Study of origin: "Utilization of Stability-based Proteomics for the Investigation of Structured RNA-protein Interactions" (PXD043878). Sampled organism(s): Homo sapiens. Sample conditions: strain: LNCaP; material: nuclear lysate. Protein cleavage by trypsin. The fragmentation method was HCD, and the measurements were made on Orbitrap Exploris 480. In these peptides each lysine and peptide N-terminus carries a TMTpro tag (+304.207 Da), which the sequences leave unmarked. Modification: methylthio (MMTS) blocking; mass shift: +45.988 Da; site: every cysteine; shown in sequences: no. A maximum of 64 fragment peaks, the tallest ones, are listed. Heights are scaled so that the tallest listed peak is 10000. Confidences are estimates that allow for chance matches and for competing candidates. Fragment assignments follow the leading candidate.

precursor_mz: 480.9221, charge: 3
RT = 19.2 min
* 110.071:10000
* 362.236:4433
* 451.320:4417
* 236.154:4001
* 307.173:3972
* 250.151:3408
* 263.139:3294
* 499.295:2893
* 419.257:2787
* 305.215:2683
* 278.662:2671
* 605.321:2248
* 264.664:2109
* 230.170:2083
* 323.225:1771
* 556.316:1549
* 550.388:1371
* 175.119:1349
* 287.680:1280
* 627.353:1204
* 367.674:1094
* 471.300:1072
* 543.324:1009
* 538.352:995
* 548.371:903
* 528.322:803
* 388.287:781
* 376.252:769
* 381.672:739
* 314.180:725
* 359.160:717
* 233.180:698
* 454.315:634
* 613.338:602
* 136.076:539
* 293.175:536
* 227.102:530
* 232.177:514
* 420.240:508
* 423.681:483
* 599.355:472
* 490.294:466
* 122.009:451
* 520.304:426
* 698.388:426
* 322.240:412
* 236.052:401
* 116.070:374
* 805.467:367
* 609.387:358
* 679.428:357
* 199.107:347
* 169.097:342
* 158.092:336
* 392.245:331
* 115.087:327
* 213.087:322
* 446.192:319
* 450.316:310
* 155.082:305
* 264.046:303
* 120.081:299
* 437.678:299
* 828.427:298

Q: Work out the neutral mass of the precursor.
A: 1439.744 Da. Working: subtract the proton mass 1.00728 from the m/z, then multiply by 3.

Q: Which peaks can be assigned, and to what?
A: {"110.071": "immonium H", "236.052": "internal-NC-CO", "250.151": "b2++", "264.046": "internal-NC", "305.215": "intact tag", "307.173": "b3++", "362.236": "b1", "381.672": "b4++", "437.678": "b5-NH3++", "446.192": "b5++", "451.320": "y1", "471.300": "a2", "499.295": "b2", "550.388": "y2", "613.338": "b3", "679.428": "y3", "828.427": "y4"}

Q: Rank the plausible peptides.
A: GHNCEVK
Assignment confidence: secure

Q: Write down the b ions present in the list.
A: b1, b2, b3, b4 and b5.

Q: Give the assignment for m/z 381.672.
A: What appears at m/z 381.672 is b4++, namely the first 4 residues (GHNC), charge 2+.

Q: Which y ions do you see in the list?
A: y1, y2, y3 and y4.